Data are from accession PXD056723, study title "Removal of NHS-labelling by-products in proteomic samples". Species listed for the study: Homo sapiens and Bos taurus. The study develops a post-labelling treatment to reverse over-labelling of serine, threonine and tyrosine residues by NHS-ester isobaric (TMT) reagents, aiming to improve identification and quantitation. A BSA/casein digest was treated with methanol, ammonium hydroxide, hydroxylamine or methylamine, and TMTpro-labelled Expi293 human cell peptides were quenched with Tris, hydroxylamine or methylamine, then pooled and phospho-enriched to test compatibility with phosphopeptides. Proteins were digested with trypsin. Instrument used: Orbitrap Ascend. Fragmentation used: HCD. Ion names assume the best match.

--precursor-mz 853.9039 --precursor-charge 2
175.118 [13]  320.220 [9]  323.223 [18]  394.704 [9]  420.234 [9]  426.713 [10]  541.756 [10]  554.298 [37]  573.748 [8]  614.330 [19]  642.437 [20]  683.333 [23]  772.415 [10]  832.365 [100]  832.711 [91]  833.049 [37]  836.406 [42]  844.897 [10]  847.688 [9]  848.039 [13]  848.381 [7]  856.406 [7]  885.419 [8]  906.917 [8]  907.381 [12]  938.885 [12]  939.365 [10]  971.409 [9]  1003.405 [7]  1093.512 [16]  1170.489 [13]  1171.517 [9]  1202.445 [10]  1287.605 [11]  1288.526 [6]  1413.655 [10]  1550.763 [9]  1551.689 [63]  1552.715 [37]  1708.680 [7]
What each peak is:
m/z 175.118: y1
m/z 420.234: b1
m/z 614.330: y6
m/z 844.897: prec-H2O++
m/z 1093.512: b8
m/z 1287.605: y13
Candidate peptides:
1. (tmtpro)-DSGEEAAEPSAPSR (60%)
Precursor neutral mass: 1705.793 Da